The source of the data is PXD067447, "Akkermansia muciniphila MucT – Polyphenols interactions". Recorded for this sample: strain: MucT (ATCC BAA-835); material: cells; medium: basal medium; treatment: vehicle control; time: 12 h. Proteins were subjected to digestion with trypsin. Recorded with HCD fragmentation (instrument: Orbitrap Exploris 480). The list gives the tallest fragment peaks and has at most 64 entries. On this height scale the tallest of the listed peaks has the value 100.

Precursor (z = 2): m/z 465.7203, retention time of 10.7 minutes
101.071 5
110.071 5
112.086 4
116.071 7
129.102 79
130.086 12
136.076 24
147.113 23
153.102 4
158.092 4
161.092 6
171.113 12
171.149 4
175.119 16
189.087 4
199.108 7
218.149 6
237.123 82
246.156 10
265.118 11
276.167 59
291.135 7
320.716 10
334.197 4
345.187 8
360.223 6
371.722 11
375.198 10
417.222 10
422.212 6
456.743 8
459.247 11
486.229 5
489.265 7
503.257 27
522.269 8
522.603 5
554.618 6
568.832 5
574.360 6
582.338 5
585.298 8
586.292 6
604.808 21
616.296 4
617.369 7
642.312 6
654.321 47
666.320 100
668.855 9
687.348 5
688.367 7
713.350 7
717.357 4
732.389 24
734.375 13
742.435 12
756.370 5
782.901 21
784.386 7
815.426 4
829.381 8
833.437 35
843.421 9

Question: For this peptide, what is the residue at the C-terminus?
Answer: The residue is arginine (R).

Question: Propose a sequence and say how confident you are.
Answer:
1. TYYQEAR (confidence 0.99)

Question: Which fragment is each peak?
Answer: immonium Q at 101.071; immonium R-NH3 at 112.086; immonium Y at 136.076; y1-NH3 at 158.092; y1 at 175.119; a2 at 237.123; y2 at 246.156; b2 at 265.118; y3 at 375.198; y4-NH3 at 486.229; y4 at 503.257; y5 at 666.320; y6 at 829.381

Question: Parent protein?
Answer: Outer membrane protein assembly factor BamA (Amuc_1053, B2UQZ4), residues 181 to 187.

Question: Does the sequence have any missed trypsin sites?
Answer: No missed sites.

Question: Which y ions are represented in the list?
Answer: y1, y2, y3, y4, y5 and y6.

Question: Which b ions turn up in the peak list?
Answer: b2.